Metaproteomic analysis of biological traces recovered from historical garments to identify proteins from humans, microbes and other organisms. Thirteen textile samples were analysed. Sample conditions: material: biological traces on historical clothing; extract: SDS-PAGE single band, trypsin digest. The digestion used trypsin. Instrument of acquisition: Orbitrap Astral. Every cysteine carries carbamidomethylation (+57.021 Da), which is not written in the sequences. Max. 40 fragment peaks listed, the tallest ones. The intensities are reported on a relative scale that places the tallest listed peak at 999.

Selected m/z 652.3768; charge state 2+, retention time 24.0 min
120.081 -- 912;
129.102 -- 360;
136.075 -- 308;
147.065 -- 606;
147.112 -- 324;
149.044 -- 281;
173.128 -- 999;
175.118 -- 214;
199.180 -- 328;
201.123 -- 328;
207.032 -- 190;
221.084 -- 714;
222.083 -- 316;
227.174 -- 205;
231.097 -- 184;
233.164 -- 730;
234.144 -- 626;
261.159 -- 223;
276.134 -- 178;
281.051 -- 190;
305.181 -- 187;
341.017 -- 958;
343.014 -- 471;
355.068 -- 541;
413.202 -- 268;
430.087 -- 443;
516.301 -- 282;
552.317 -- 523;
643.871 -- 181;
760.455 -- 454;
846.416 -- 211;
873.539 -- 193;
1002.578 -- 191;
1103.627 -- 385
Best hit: SLTEIKDVLASK, 0.99
Monoisotopic mass: 1302.7395 Da; Mass error: -0.3 ppm; Matched intensity: 36%; Precursor neutral mass: 1302.739 Da; Order not fixed by the main ion series: S1-L2, K6-L9
Fragment annotation: 173.128 (a_2+); 234.144 (y_2+); 552.317 (y_10++); 760.455 (y_7+); 1103.627 (y_10+); 129.102 (y_1-H2O+); 201.123 (b_2+); 147.112 (y_1+); 413.202 (b_4-H2O+); 873.539 (y_8+); 1002.578 (y_9+); 305.181 (y_3+)